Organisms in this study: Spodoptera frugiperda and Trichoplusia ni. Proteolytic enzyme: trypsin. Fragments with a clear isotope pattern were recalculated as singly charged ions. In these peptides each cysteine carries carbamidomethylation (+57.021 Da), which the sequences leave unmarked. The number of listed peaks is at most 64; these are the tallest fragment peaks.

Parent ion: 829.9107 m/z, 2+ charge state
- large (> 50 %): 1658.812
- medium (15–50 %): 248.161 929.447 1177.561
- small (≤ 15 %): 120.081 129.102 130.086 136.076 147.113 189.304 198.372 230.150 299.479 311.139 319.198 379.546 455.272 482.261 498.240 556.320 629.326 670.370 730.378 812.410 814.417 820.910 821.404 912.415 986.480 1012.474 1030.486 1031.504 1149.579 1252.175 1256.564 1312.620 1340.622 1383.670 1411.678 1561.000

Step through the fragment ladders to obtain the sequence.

The precursor's neutral mass is 1657.807 Da, given m/z 829.9107 and charge 2+.

Reading the y ions from the C-terminus, with water plus a proton (19.018) as the start:
y1 147.113: +128.095 = K
y2 248.161: +101.048 = T
y3 319.198: +71.037 = A
y4 482.261: +163.063 = Y
y5 629.326: +147.065 = F
y6 730.378: +101.052 = T
From the last y ion up to MH+: 928.44 = residues not identified by this step

Start at 1.007 (a proton) and follow the b series from the N-terminus:
b 455.272: +454.265 = residues not identified by this step
b 556.320: +101.048 = T
b 670.370: +114.050 = N
b 814.417: +144.047 = a gap that may be G + S (this step gives no order)
b 929.447: +115.030 = maybe D
b 1030.486: +101.039 = T
b 1177.561: +147.075 = F
b 1340.622: +163.061 = Y
From the end of the b ladder to the whole peptide (MH+, less water): 300.18 = residues not identified by this step

That gives {454.265}TN{144.047}{115.030}TFYATK; these steps do not settle the rest.

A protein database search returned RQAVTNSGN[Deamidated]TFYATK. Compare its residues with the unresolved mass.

Gap 454.265 -> RQAV (454.265)
Gap 144.047 -> SG (144.053)
Gap 115.030 -> N[Deamidated] (115.027)
The whole peptide comes to 1657.806 Da, against 1657.807 measured.

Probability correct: 99%
Assignments: 147.113 (y1), 248.161 (y2), 319.198 (y3), 482.261 (y4), 629.326 (y5), 730.378 (y6), 455.272 (b4), 556.320 (b5), 670.370 (b6), 814.417 (b8), 929.447 (b9), 1030.486 (b10), 1177.561 (b11), 1340.622 (b12), 129.102 (y1-H2O), 130.086 (y1-NH3), 230.150 (y2-H2O), 912.415 (b9-NH3), 1012.474 (b10-H2O), 1312.620 (a12), 820.910 (p-H2O++), 821.404 (p-NH3++), 1658.812 (p), 311.139 (internal FY), 120.081 (imm F), 136.076 (imm Y)